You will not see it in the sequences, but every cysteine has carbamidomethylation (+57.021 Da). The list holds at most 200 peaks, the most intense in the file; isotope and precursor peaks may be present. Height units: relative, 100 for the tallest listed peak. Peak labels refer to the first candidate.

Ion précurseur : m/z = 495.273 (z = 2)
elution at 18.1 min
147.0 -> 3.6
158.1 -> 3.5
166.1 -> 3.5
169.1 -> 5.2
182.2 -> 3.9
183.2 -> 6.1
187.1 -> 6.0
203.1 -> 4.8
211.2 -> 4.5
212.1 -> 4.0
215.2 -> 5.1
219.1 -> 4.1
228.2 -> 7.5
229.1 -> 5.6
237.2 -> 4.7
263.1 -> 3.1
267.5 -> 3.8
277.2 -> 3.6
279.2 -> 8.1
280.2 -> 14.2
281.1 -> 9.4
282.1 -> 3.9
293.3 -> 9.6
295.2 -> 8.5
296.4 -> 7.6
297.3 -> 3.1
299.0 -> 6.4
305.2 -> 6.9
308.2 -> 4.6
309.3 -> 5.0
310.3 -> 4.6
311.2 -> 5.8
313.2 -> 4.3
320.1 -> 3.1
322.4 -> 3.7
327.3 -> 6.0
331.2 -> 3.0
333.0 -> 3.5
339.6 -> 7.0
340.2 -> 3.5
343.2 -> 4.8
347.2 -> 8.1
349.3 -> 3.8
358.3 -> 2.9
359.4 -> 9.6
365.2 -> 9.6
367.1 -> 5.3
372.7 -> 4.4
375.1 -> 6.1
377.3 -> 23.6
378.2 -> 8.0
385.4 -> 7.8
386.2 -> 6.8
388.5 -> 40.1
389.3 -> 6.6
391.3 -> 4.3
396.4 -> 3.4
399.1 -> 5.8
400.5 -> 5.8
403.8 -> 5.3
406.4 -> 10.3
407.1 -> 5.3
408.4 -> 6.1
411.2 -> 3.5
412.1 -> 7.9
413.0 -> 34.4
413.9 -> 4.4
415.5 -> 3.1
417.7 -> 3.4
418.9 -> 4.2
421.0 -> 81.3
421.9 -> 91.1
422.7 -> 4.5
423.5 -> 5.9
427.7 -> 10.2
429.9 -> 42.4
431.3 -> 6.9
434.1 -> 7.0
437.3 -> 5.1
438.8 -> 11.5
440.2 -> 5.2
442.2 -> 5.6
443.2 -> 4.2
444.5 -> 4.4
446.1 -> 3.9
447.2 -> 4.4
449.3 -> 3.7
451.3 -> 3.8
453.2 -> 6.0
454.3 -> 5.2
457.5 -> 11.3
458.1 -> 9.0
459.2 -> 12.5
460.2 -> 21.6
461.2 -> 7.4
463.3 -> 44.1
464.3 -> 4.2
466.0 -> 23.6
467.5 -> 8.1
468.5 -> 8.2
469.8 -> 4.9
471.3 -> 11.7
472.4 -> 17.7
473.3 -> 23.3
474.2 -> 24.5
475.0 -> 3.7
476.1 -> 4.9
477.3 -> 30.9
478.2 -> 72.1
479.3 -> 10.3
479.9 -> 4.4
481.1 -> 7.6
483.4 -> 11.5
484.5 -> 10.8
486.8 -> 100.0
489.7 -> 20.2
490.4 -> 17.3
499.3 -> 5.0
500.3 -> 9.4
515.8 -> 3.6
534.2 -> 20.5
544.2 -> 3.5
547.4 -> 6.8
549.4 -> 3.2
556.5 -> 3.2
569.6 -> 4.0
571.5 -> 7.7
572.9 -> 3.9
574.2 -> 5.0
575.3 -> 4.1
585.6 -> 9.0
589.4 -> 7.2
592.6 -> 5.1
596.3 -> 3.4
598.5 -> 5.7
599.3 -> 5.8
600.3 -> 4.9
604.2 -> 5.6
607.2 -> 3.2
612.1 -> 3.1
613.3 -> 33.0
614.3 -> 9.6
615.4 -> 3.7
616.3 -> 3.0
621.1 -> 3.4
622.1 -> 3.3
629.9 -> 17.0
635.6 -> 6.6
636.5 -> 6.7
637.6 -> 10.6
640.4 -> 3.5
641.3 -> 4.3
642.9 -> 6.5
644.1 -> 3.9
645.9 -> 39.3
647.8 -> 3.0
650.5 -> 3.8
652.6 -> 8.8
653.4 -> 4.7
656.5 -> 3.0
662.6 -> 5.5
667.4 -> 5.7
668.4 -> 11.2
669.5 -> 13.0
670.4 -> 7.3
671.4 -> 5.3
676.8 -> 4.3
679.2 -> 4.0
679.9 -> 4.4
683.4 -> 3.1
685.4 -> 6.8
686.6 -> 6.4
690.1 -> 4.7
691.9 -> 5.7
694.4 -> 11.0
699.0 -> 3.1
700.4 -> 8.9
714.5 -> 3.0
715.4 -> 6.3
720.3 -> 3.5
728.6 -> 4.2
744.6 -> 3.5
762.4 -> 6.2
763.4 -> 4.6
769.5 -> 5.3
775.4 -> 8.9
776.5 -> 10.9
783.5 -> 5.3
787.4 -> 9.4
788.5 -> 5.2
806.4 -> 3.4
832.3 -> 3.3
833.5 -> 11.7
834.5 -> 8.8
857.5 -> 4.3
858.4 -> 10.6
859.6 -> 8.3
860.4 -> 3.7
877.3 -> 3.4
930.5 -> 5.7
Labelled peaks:
* 203.1 = y2
* 377.3 = y4
* 490.4 = y5
* 547.4 = y6
* 833.5 = y9
* 500.3 = b5
* 613.3 = b6
* 700.4 = b7
* 787.4 = b8
* 858.4 = b9
* 429.9 = b9++
* 483.4 = b5-NH3
* 486.8 = p-H2O++
* 378.2 = y4 isotope
* 614.3 = b6 isotope
* 788.5 = b8 isotope
Ranked matches:
1. RASQGISSAL	0.99
Modifications: none; Theoretical neutral mass: 988.5302 Da; Matched intensity: 17%; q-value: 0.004; Order taken from the database: A2-Q4

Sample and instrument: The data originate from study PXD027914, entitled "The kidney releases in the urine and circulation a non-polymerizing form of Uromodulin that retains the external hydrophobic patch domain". Taxonomy: Homo sapiens. Sample details: method: Orbitrap Fusion Lumos, chymotrypsin digest, CID. Enzyme: chymotrypsin. MS/MS fragmentation: CID. Fragments were measured at unit resolution, so match them within 0.5 m/z.